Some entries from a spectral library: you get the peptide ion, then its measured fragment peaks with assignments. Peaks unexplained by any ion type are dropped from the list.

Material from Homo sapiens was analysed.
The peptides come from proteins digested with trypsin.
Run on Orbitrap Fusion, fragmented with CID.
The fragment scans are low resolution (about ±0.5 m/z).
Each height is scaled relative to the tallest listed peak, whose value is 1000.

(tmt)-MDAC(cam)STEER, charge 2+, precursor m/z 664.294
304.22[339] <y2>
476.22[545] <b2>
547.30[160] <b3>
655.31[1000] <p-H2O++>
852.14[521] <y7>
853.14[109] <y7 13C>
967.03[161] <y8>
1024.14[529] <b7>
1153.21[203] <b8>
Confidence in the match: confident, 99%

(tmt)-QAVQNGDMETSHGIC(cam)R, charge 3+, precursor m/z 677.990
335.16[156] <y2>
358.18[112] <b1>
429.27[247] <b2>
505.30[811] <y4>
506.29[132] <y4 13C>
528.22[848] <b3>
529.28[159] <b3 13C>
545.89[1000] <y9++>
631.80[147] <y11++>
642.25[592] <y5>
643.37[166] <y5 13C>
656.30[566] <b4>
657.47[270] <b4 13C>
729.27[370] <y6>
730.25[113] <y6 13C>
764.44[131] <b12++>
770.24[174] <b5>
792.97[239] <b13++>
830.20[623] <y7>
831.37[187] <y7 13C>
849.39[231] <b14++>
942.27[869] <b7>
943.37[215] <b7 13C>
959.17[296] <y8>
Confidence in the match: confident, 99%

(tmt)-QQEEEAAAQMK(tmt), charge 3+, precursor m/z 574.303
376.27[651] <y1>
377.13[89] <y1 13C>
437.29[91] <b5++>
472.86[440] <b6++>
507.30[366] <y2>
508.33[1000] <b7++>
543.92[836] <b8++>
608.20[232] <b9++>
635.21[242] <y3>
636.28[52] <y3 13C>
673.36[723] <b10++>
689.37[44] <y4-NH3>
706.33[64] <y4>
944.27[59] <b6>
1015.25[65] <b7>
Confidence in the match: confident, 99%

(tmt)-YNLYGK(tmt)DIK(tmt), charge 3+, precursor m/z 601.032
376.34[91] <y1>
489.39[208] <y2>
507.35[41] <b2>
591.38[88] <y6++>
620.47[68] <b3>
657.07[369] <b7++>
713.42[40] <b8++>
822.55[1000] <b5-H2O>
Confidence in the match: probable, 95%